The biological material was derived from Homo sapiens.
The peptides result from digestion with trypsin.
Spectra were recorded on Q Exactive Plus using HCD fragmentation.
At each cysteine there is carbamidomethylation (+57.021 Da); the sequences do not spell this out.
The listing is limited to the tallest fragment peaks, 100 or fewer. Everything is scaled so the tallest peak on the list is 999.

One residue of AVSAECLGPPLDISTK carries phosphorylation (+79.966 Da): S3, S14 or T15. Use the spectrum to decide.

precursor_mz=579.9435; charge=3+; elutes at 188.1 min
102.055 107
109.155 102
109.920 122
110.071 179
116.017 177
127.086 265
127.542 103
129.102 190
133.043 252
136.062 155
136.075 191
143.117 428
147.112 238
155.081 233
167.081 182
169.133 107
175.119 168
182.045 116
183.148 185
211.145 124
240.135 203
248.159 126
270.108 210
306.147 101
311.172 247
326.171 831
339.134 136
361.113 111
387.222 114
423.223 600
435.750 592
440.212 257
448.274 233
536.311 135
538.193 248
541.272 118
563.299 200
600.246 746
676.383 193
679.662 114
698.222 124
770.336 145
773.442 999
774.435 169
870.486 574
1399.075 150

The peptide is AVS(ph)AECLGPPLDISTK, with the modification on S3. What is seen for y8(2+) at 435.750, y7 at 773.442 and y8 at 870.486 fits S3 and does not fit S14. What is seen for y8(2+) at 435.750, y7 at 773.442 and y8 at 870.486 fits S3 and does not fit T15.

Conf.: very high
Identified fragments: 102.055 [imm(E)] | 127.086 [internal GP-CO] | 129.102 [y1-H2O] | 133.043 [imm(C(cam))] | 143.117 [a2] | 147.112 [y1] | 155.081 [internal GP] | 183.148 [internal PL-CO] | 211.145 [internal PL] | 240.135 [b3-H3PO4] | 248.159 [y2] | 311.172 [b4-H3PO4] | 326.171 [internal PLD] | 361.113 [internal AEC] | 387.222 [y7(2+)] | 423.223 [internal PPLD] | 435.750 [y8(2+)] | 440.212 [b5-H3PO4] | 448.274 [y4] | 538.193 [b5] | 563.299 [y5] | 600.246 [b6-H3PO4] | 676.383 [y6] | 698.222 [b6] | 770.336 [b8-H3PO4] | 773.442 [y7] | 870.486 [y8]